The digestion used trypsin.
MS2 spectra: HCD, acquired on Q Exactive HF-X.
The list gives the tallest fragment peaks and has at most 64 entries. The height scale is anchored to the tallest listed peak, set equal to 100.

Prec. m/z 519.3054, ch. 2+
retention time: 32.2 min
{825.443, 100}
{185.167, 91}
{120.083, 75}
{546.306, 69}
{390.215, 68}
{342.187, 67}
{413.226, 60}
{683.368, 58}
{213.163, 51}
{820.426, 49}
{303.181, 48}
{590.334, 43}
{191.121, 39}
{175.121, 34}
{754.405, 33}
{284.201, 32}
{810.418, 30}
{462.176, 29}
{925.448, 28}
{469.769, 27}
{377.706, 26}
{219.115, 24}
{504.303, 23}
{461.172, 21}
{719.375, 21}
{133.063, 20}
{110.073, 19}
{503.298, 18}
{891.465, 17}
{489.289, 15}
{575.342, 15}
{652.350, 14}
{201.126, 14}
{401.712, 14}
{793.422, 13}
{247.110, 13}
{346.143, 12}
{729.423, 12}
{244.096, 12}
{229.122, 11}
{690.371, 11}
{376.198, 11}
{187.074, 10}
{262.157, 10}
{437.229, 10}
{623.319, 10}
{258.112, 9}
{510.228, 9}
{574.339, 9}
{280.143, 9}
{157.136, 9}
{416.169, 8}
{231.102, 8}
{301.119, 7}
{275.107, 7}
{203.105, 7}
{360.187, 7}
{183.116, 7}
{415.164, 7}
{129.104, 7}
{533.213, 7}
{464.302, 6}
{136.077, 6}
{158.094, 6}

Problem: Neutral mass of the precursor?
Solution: That works out to 1036.596 Da: (m/z − 1.00728) × 2.

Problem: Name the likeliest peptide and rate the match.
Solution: VIAAHGNSLR
Confidence in the match: near certain, 99%

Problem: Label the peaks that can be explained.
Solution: y1 (175.121) | y4 (489.289) | y5 (546.306) | y6 (683.368) | y6++ (342.187) | y7 (754.405) | y7++ (377.706) | y8 (825.443) | y8++ (413.226) | y9++ (469.769) | b2 (213.163) | b3 (284.201) | y1-NH3 (158.094) | a2 (185.167) | int(SL-H2O) (183.116) | int(SL) (201.126) | int(AAH) (280.143) | imm. H (110.073)

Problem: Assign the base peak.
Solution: Identity of m/z 825.443: y8 - the last 8 residues (AAHGNSLR), charge 1+.

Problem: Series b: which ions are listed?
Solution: b2 and b3.